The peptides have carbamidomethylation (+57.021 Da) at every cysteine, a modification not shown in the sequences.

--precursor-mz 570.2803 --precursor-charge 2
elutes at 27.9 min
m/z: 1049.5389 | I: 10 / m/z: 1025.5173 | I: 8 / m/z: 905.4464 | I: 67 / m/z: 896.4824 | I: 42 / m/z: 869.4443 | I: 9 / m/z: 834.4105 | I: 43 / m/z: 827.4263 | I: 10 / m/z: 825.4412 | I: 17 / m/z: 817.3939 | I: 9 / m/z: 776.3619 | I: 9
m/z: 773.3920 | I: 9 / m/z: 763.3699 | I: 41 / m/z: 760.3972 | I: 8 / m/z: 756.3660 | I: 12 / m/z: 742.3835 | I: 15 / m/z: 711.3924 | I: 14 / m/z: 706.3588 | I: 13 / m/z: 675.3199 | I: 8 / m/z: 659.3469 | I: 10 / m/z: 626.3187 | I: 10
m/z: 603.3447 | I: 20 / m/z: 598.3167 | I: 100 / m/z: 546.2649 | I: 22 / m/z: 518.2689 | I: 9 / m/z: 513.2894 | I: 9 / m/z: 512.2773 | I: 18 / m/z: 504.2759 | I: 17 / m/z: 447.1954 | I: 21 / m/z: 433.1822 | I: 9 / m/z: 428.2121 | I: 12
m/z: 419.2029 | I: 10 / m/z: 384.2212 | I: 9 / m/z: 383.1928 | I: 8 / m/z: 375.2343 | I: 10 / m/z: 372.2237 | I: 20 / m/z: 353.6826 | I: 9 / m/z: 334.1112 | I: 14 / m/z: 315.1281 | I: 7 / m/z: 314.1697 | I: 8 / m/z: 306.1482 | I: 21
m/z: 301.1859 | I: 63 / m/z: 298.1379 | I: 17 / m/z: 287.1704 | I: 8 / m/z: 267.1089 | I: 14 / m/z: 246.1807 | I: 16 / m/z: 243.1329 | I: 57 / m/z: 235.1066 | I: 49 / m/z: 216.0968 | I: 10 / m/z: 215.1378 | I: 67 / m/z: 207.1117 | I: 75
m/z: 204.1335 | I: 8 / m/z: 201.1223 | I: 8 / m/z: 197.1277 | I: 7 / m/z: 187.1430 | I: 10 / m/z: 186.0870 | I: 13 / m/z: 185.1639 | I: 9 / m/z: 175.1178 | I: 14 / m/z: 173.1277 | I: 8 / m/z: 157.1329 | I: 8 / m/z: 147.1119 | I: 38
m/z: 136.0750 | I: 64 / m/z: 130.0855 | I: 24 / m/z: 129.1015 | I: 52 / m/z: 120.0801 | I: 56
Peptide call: AYAACVESLR
Estimated probability: 99%
Not ruled out: -
Molecular formula: C48H78N14O16S | Theoretical neutral mass: 1138.5441 Da | Precursor error: +1.7 ppm | Bond coverage: 7 of 9 | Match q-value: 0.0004 | Protein match: Anaphase-promoting complex subunit 2 (apc-2, P34514) | Protein positions: 288-297
Assigned peaks: imm(Y) (136.0750) | y1 (175.1178) | a2 (207.1117) | b2 (235.1066) | b3 (306.1482) | y3 (375.2343) | y4 (504.2759) | y5 (603.3447) | y6 (763.3699) | y7 (834.4105) | y8 (905.4464)

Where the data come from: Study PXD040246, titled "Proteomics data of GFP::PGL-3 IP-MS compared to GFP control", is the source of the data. The material is from Caenorhabditis elegans. The sample: material: embryos; treatment: heat stress (26 °C); extract: GFP-Trap immunoprecipitation. Proteins were cut into peptides with trypsin. Measured on Orbitrap Exploris 480 (HCD).